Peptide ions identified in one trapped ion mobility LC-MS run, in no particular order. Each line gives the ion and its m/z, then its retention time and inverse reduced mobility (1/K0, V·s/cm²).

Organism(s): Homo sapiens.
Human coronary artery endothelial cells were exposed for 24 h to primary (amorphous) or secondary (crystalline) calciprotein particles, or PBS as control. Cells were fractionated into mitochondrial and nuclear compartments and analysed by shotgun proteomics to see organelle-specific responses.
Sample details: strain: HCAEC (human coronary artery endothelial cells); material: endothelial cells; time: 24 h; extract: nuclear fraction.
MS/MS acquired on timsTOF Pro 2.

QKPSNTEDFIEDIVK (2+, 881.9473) RT 34.2 min; 1/K0 = 1.076
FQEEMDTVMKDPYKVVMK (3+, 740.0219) RT 33.0 min; 1/K0 = 0.963
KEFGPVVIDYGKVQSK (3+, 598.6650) RT 22.6 min; 1/K0 = 0.913
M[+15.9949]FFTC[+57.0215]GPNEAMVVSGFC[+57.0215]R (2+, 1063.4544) RT 42.1 min; 1/K0 = 1.163
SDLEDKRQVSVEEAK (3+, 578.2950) RT 9.7 min; 1/K0 = 0.867
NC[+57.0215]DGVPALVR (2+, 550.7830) RT 20.2 min; 1/K0 = 0.866
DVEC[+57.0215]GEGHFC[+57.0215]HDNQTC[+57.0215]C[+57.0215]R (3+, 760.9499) RT 8.9 min; 1/K0 = 0.888
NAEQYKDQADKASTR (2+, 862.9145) RT 7.6 min; 1/K0 = 1.042
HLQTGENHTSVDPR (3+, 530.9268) RT 7.8 min; 1/K0 = 0.847
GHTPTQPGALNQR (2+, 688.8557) RT 8.3 min; 1/K0 = 0.955
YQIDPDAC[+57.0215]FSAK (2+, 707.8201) RT 25.2 min; 1/K0 = 0.965
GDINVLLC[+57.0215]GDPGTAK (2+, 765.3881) RT 30.8 min; 1/K0 = 1.013
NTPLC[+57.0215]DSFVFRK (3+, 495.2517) RT 26.7 min; 1/K0 = 0.768
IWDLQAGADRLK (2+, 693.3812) RT 26.6 min; 1/K0 = 1.001
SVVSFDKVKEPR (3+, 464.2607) RT 14.4 min; 1/K0 = 0.805
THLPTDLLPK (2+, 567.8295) RT 27.0 min; 1/K0 = 0.944
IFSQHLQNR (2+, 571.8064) RT 9.5 min; 1/K0 = 0.910
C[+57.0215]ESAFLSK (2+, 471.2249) RT 12.9 min; 1/K0 = 0.820
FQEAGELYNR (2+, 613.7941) RT 16.2 min; 1/K0 = 0.924
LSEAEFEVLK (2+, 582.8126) RT 30.8 min; 1/K0 = 0.927
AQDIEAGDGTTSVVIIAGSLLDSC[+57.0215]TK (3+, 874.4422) RT 50.3 min; 1/K0 = 1.110
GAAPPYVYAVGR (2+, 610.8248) RT 24.1 min; 1/K0 = 0.893
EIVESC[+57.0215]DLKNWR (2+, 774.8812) RT 21.5 min; 1/K0 = 1.068
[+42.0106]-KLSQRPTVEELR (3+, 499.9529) RT 17.6 min; 1/K0 = 0.849
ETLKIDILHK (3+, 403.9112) RT 21.9 min; 1/K0 = 0.717
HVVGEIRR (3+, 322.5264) RT 7.2 min; 1/K0 = 0.671
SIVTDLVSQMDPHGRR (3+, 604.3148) RT 35.8 min; 1/K0 = 0.846
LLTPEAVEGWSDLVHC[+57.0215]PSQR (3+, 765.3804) RT 42.3 min; 1/K0 = 0.981
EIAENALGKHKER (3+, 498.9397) RT 7.5 min; 1/K0 = 0.804
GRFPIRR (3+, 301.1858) RT 7.6 min; 1/K0 = 0.656
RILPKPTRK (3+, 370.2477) RT 7.0 min; 1/K0 = 0.737
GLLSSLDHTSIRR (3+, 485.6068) RT 20.8 min; 1/K0 = 0.790
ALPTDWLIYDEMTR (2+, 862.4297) RT 48.1 min; 1/K0 = 1.079
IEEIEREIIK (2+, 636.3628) RT 31.0 min; 1/K0 = 0.938